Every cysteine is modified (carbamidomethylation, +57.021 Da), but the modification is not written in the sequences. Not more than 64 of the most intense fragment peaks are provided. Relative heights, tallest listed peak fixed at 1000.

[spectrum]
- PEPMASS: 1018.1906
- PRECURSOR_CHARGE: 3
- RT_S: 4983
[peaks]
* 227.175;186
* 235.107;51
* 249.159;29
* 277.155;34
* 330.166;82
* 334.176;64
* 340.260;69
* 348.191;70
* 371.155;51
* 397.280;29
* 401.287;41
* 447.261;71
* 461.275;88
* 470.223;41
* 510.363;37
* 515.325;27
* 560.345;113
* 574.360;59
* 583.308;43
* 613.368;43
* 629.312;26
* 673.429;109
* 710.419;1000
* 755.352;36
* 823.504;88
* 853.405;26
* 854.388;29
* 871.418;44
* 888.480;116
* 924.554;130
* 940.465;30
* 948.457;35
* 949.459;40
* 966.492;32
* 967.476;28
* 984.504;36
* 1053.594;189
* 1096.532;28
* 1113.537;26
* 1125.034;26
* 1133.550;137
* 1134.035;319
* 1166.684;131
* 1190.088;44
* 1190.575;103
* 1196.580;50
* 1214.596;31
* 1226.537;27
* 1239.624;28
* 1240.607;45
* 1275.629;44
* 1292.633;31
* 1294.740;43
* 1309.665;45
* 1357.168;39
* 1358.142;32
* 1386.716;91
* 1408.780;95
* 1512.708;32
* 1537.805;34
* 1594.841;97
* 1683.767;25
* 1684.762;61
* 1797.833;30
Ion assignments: 1134.035: y21++; 227.175: b2+; 673.429: b6+; 1190.575: y22++; 461.275: int LIYA; 447.261: int IYAV; 348.191: int IYA; 340.260: b3+; 334.176: int YAV; 1684.762: y15+; 574.360: b5+; 371.155: int PTGD; 1275.629: y24++; 583.308: int PTGDVI; 470.223: int PTGDV; 949.459: y8+ isotope; 1357.168: y25++; 948.457: y8+; 1512.708: y13+; 1797.833: y16+; 1226.537: y10+; 1125.034: y21-H2O++
Call: LLIYAVLPTGDVIGDSAKYDVENCLAN[Deamidated]K (45%) / LLIYAVLPTGDVIGDSAKYDVEN[Deamidated]CLANK (40%) / something unlisted (15%)
Too few site-determining ions to place the modification firmly.
Protein match: Alpha-2-macroglobulin (A2M, P01023) | Protein positions: 540-567 | Measured neutral mass: 3051.550 Da

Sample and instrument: Organism of origin: Homo sapiens. Conditions of this sample: material: depleted plasma; treatment: adalimumab; clinical group: axial spondyloarthritis, non-responder. The peptides come from proteins digested with trypsin. Mass spectrometer used: Q Exactive HF.